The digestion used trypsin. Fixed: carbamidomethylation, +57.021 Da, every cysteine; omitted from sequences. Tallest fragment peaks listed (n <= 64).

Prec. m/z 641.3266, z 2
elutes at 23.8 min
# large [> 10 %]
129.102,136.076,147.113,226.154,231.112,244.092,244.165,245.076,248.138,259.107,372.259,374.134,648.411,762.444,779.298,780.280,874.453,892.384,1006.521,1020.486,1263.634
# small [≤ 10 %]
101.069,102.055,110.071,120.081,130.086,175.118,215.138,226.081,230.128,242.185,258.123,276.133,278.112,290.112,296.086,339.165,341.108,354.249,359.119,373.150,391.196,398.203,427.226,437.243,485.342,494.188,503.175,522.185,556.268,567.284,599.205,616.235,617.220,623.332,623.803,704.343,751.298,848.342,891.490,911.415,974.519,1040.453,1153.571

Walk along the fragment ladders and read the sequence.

Precursor record: m/z 641.3266 | charge 2+ | neutral mass 1280.639 Da.

From the C-terminus, the y series, with water plus one proton (19.018) as its origin:
y1 147.113: +128.095 = K
y2 244.165: +97.052 = P
y3 372.259: +128.094 = K
y4 485.342: +113.083 = L/I
y5 648.411: +163.069 = Y
y6 762.444: +114.033 = N
y7 891.490: +129.046 = E
y8 1006.521: +115.031 = D
y9 1153.571: +147.050 = F
Whole peptide (MH+) minus the last y ion: 128.07 = Q

Peptide matched to the spectrum: QFDENYIKPK, computed mass 1280.640 Da. The ladders do not distinguish L from I.

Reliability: 99%
Fragment assignments: y1 (147.11), y2 (244.17), y3 (372.26), y4 (485.34), y5 (648.41), y6 (762.44), y7 (891.49), y8 (1006.52), y9 (1153.57), b2 (276.13), y1-H2O (129.10), y1-NH3 (130.09), y2-H2O (226.15), y3-H2O (354.25), y7-NH3 (874.45), y7-H2O 2+ (437.24), b2-H2O (258.12), b2-NH3 (259.11), b3-H2O (373.15), b3-NH3 (374.13), b4-NH3 (503.18), b5-H2O (616.24), b5-NH3 (617.22), b6-H2O (779.30), b6-NH3 (780.28), b7-H2O (892.38), b8-H2O (1020.49), a1 (101.07), a2 (248.14), internal EN-H2O (226.08), internal IK (242.19), internal EN (244.09), internal DE (245.08), internal NY (278.11), internal DEN-H2O (341.11), internal DEN (359.12), internal NYI (391.20), internal DENY (522.19), imm(E) (102.06), imm(F) (120.08), imm(Y) (136.08)